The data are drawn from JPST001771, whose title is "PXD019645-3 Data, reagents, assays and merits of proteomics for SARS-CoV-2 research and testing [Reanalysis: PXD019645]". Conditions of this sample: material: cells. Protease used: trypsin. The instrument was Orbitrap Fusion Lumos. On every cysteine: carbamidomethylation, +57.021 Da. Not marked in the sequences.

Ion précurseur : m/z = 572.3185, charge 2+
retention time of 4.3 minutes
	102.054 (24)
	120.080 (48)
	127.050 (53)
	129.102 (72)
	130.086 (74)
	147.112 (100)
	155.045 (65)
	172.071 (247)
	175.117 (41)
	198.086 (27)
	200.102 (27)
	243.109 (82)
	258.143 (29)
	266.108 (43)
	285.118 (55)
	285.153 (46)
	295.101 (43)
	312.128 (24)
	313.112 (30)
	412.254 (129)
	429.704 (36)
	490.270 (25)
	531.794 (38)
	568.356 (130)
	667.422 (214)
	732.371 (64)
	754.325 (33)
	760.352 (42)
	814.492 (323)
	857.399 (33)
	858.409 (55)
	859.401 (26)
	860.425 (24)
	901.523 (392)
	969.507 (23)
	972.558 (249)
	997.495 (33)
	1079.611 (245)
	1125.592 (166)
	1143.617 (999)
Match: GNASFVRPPAK
Conf.: 99%
PTMs: none
Elemental formula: C51H82N16O14
Calculated monoisotopic mass: 1142.6196 Da
Intensity explained: 74%
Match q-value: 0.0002
Measured neutral mass: 1142.622 Da
Assigned peaks: Imm-F (120.08), y1-H2O (129.10), y1-NH3 (130.09), y1 (147.11), b2-NH3 (155.05), b2 (172.07), b3 (243.11), b4-H2O (312.13), b4-NH3 (313.11), y4 (412.25), y5 (568.36), y6 (667.42), b7 (732.37), y7 (814.49), y8 (901.52), y9 (972.56), parent (1143.62)